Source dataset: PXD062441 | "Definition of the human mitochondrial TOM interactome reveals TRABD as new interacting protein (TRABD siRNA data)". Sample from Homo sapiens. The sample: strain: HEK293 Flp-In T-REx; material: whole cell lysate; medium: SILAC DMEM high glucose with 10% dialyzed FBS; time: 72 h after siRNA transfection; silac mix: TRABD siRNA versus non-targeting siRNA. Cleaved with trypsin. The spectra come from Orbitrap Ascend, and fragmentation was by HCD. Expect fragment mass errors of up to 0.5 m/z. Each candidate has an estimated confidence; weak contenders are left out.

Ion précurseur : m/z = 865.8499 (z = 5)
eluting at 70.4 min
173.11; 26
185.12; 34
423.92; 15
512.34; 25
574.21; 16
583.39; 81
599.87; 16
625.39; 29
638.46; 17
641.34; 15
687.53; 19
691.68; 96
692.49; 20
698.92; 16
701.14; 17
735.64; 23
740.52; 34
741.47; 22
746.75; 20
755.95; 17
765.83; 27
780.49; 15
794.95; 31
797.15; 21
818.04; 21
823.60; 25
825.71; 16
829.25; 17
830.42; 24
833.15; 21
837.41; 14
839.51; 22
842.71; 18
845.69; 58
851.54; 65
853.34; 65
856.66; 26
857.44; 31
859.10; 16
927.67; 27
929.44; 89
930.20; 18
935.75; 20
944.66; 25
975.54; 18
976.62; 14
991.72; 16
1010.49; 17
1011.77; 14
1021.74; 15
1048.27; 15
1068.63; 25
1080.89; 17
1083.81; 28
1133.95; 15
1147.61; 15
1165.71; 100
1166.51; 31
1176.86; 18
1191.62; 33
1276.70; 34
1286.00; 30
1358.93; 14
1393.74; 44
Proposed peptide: VLLALFC[+57.0215]HEPC[+57.0215]R[+10.0083]PLHQLATDSTFSLDQPGGTLDLTLIR[+10.0083] [0.99]
Chemical formula: C179[13C]12H306N44[15N]8O57S2 | Error: -2.8 ppm | Protein match: Transcription intermediary factor 1-beta (TRIM28, Q13263) | Location: 707-744 | Species: Homo sapiens | Neutral mass: 4324.213 Da
Peak annotations: y1 = 185.12; y4 = 512.34; y11^2+ = 583.39; y5 = 625.39; y6 = 740.52; b20^3+ = 794.95; y7 = 853.34; b22^3+ = 857.44; b14^2+ = 859.10; b15^2+ = 927.67; b24^3+ = 935.75; b16^2+ = 991.72; b26^3+ or y9 = 1011.77; b17^2+ = 1048.27; y10 = 1068.63; b18^2+ = 1083.81; b19^2+ = 1133.95; y11-18 = 1147.61; y11 = 1165.71; b20^2+ = 1191.62; b22-18^2+ or y12-17 = 1276.70; b22^2+ = 1286.00; b24-18^2+ = 1393.74